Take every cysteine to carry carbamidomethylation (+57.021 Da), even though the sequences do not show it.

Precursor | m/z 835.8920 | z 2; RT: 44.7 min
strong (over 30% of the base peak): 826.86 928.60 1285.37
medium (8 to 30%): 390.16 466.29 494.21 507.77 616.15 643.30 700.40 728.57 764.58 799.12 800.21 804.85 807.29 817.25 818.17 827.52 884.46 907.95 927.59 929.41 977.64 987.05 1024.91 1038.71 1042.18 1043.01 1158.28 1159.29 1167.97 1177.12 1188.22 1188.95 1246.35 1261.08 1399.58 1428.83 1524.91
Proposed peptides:
1. AAENPMEEASFSFLK, 99%
Modifications: none
Elemental formula: C74H111N17O25S
Theoretical neutral mass: 1669.7658 Da
Precursor error: +2.2 ppm
Explained intensity: 43%
Backbone bonds with an ion: 6 of 14
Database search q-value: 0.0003
Protein match: RNA polymerase sigma factor SigA (sigA, B2UM02)
Location: 599-613
Taxon: Akkermansia muciniphila
Order taken from the database: A1-E3, M6-E7, A9-F11, S12-K15
Peak identities:
ion	m/z
y4	494.21
y7	799.12
y8	928.60
y10	1188.22
y11	1285.37
y11²⁺	643.30
y12	1399.58
y12²⁺	700.40
b11	1177.12
y3-NH3	390.16
b12-H2O	1246.35
p-H2O²⁺	826.86
y8 iso1	929.41

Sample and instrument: The sample under study is from Akkermansia muciniphila ATCC BAA-835. Cell pellets lysed in SDS/DTT buffer by sonication; 40 µg protein run on a Bis-Tris gel, each lane cut into 3 slices, in-gel trypsin digestion; nLC-MS/MS on LTQ-Orbitrap XL, MaxQuant label-free quantification. Recorded for this sample: strain: Muc T (ATCC BAA-835); material: cells; genotype: wild type; medium: basal medium with 0.5% purified mucin; time: 15 h. Protein cleavage by trypsin. The peptide ions were fragmented by CID. Fragment m/z values are accurate only to about 0.5.